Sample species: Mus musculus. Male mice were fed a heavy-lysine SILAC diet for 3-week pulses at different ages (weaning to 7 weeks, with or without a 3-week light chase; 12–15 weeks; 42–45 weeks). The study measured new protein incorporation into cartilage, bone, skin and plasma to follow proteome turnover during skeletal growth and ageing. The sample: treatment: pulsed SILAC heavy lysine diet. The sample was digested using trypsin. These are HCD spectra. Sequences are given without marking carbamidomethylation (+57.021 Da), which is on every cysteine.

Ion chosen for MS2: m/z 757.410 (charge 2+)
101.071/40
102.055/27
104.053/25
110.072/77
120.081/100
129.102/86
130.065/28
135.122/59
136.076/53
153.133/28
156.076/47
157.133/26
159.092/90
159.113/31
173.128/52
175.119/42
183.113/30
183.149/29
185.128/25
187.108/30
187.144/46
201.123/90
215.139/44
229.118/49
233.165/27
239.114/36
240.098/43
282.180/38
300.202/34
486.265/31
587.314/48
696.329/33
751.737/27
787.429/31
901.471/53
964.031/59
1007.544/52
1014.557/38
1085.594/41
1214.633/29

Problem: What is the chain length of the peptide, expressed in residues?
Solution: A total of 14 residues.

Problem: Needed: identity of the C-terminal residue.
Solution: Lysine, i.e. K.

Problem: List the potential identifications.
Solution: LSVEALNSLTGEFK[Label:13C(6)], probability 90%

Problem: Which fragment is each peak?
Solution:
y1 153.133
y2 300.202
y4 486.265
y5 587.314
y7 787.429
y8 901.471
y9 1014.557
b2 201.123
b11 1085.594
b12 1214.633
y1-H2O 135.122
b2-H2O 183.113
b3-H2O 282.180
a2 173.128
imm E 102.055
imm F 120.081

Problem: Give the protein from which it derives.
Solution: Creatine kinase M-type (Ckm, P07310), residues 157 to 170.